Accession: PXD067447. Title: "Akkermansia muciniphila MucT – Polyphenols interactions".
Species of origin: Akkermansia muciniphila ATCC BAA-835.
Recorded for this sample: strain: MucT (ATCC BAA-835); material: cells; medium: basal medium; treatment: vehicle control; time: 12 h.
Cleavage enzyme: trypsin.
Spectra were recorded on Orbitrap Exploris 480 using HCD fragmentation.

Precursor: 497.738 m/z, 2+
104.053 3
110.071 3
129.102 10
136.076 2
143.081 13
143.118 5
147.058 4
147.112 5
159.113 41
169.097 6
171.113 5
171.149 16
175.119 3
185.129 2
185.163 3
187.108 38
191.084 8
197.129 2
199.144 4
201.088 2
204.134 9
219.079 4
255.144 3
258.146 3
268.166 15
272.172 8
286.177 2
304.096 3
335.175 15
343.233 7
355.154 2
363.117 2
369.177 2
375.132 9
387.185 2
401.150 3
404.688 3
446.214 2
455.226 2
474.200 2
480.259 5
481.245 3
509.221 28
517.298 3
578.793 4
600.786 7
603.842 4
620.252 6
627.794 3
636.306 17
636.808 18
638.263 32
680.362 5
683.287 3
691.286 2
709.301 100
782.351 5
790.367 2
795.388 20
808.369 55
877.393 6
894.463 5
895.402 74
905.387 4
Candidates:
1) VSVAEC(+71.04)MGK (90%)
Molecular formula: C40H71N11O14S2 | Calculated monoisotopic mass: 993.4623 Da | Intensity explained: 71% | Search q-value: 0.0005 | Order taken from the database: none
Labelled peaks: {"709.301": "y6+", "895.402": "y8+", "808.369": "y7+", "159.113": "a2+", "187.108": "b2+", "638.263": "y5+", "509.221": "y4+", "268.166": "b3-H2O+", "335.175": "y3+", "129.102": "y1-H2O+", "375.132": "internal AEC(+71.04)", "204.134": "y2+", "877.393": "y8-H2O+", "169.097": "b2-H2O+", "620.252": "y5-H2O+", "143.118": "internal VA-CO", "147.112": "y1+", "171.113": "internal VA", "404.688": "y7++", "104.053": "immonium M", "304.096": "internal EC(+71.04)", "258.146": "internal SVA", "355.154": "y6++", "474.200": "internal VAEC(+71.04)", "286.177": "b3+", "363.117": "internal C(+71.04)MG", "201.088": "internal AE", "387.185": "internal SVAE", "691.286": "y6-H2O+"}